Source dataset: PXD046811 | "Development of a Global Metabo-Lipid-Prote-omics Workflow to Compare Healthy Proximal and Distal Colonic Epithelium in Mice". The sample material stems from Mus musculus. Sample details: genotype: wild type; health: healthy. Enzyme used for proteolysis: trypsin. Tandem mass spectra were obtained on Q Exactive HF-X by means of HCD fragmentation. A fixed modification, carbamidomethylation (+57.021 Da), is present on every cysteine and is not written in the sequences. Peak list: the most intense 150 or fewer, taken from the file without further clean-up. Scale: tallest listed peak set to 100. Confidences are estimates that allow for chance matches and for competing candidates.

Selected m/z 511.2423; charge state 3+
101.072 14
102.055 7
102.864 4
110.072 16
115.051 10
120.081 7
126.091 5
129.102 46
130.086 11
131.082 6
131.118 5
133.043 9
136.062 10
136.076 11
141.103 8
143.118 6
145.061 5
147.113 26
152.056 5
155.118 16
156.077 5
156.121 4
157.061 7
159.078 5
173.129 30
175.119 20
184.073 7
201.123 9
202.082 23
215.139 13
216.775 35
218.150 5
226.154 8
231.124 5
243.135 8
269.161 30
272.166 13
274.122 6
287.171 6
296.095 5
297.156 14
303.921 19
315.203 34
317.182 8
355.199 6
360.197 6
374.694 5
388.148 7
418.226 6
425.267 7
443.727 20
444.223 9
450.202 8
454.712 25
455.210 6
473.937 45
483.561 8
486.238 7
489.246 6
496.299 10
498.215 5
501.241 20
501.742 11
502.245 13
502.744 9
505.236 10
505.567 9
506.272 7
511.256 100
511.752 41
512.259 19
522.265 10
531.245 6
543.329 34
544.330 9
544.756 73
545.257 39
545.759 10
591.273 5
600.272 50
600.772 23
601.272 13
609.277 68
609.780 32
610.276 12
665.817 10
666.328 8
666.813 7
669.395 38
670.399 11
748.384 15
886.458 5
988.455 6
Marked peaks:
ion	m/z
y1	147.113
y2	218.150
y3	315.203
y6	669.395
y8	886.458
y8(2+)	443.727
y9(2+)	501.241
y10(2+)	544.756
y11(2+)	609.277
y12(2+)	665.817
b2	115.051
b3	202.082
b6	531.245
y1-H2O	129.102
y1-NH3	130.086
y2-NH3	201.123
y11-H2O(2+)	600.272
b3-H2O	184.073
b4-H2O	297.156
prec-H2O(3+)	505.236
internal GS	145.061
internal LE-CO	215.139
internal PK	226.154
internal LE	243.135
internal PKE	355.199
imm(E)	102.055
imm(C(cam))	133.043
y9(2+) 13C	501.742
y9(2+) 13C2	502.245
y9(2+) 13C3	502.744
prec-H2O(3+) 13C	505.567
y10(2+) 13C	545.257
y10(2+) 13C2	545.759
y11-H2O(2+) 13C	600.772
y11-H2O(2+) 13C2	601.272
y11(2+) 13C	609.780
y6 13C	670.399
Likeliest peptide: GGSLESDGCPKEPAK (prob. 99%)
Modifications: only the fixed ones
Monoisotopic mass: 1530.6984 Da
Backbone bonds with an ion: 10 of 14
Protein match: Methyl-CpG-binding protein 2 (Mecp2, Q9Z2D6)
Protein's organism: Mus musculus
Order not fixed by the main ion series: G8-C9, P10-E12